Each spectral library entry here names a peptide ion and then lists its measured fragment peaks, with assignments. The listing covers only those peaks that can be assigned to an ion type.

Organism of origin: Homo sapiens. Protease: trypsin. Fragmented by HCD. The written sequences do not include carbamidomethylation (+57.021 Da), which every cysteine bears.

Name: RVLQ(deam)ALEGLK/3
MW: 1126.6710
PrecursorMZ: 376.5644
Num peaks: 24
84.045 11 imm(E-H2O)
84.081 15 imm(K-NH3)
86.097 100 imm(L/I)
102.055 14 imm(E)
120.081 14 b(2)-NH3(2+)
129.102 13 y(1)-H2O
130.086 5 y(1)-NH3
147.112 10 y(1)
157.132 2 internal-AL-CO
185.127 3 internal-AL
215.139 3 internal-LQ(deam)-CO
228.179 1 a(2)
243.134 2 internal-LQ(deam)
256.175 3 b(2)
317.217 3 y(3)
341.264 2 a(3)
369.260 5 b(3)
428.247 3 y(4)-H2O
446.262 4 y(4)
470.307 2 a(4)
498.302 6 b(4)
541.339 2 y(5)-H2O
559.340 2 y(5)
569.338 5 b(5)
Confidence: confident, 99%

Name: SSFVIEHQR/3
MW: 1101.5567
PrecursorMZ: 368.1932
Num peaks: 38
101.071 3 imm(Q)
102.055 25 imm(E)
110.072 13 imm(H)
112.087 3 imm(R-NH3)
120.081 81 imm(F)
147.076 47 a(2)
158.093 3 y(1)-NH3
175.071 22 b(2)
175.119 12 y(1)
185.165 17 internal-VI-CO
207.113 30 internal-SF-CO
213.160 6 internal-VI
215.139 3 internal-IE-CO
217.097 3 internal-SF-H2O
219.149 50 internal-FV-CO
220.622 11 y(3)(2+)
235.108 17 internal-SF
243.134 4 internal-IE
247.144 19 internal-FV
267.109 2 internal-EH
276.137 6 y(4)-H2O(2+)
285.143 4 y(4)(2+)
303.177 12 y(2)
304.129 6 b(3)-H2O
334.176 5 internal-SFV
341.686 33 y(5)(2+)
380.194 2 internal-IEH
391.219 31 y(6)(2+)
423.209 3 y(3)-NH3
440.236 40 y(3)
464.754 19 y(7)(2+)
508.271 7 y(8)(2+)
551.269 5 y(4)-H2O
552.255 3 y(4)-NH3
569.279 73 y(4)
665.337 5 y(5)-NH3
682.364 100 y(5)
781.432 25 y(6)
Confidence: confident, 99%